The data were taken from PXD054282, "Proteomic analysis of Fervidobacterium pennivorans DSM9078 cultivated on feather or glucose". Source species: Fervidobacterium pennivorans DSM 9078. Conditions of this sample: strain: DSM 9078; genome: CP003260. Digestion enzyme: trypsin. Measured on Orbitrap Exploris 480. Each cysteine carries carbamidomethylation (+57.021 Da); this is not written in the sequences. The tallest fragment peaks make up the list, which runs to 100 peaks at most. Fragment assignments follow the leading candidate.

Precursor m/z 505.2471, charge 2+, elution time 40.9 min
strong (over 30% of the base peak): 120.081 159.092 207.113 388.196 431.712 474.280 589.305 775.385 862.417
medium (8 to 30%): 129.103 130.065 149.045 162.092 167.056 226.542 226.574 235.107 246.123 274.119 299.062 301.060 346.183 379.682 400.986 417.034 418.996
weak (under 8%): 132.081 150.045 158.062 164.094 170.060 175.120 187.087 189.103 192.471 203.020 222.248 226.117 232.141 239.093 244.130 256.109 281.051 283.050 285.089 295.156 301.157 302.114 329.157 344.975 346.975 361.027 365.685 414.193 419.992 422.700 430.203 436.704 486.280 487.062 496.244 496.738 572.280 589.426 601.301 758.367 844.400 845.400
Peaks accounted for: 120.081 immonium F, 159.092 immonium W, 175.120 y1, 207.113 a2, 232.141 y2, 235.107 b2, 244.130 int. DK, 246.123 int. SW-CO, 256.109 int. SW-H2O, 274.119 int. SW, 295.156 y5²⁺, 302.114 int. WD, 329.157 y3-NH3, 346.183 y3, 379.682 y6-NH3²⁺, 388.196 y6²⁺, 431.712 y7²⁺, 474.280 y4, 496.244 parent-H2O²⁺, 496.738 parent-NH3²⁺, 572.280 y5-NH3, 589.305 y5, 775.385 y6, 844.400 y7-H2O, 862.417 y7
Interpretation: FSWDKNGR (near certain, 99%)
PTMs: none
Formula: C45H64N14O13
Theoretical neutral mass: 1008.4777 Da
Mass error: +1.9 ppm
Share of listed intensity explained: 71%
Backbone bonds with an ion: 7 of 7
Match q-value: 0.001
Protein: ABC-type dipeptide transport system, periplasmic component (Ferpe_1837, H9UEE5)
Location: 386-393
Organism: Fervidobacterium pennivorans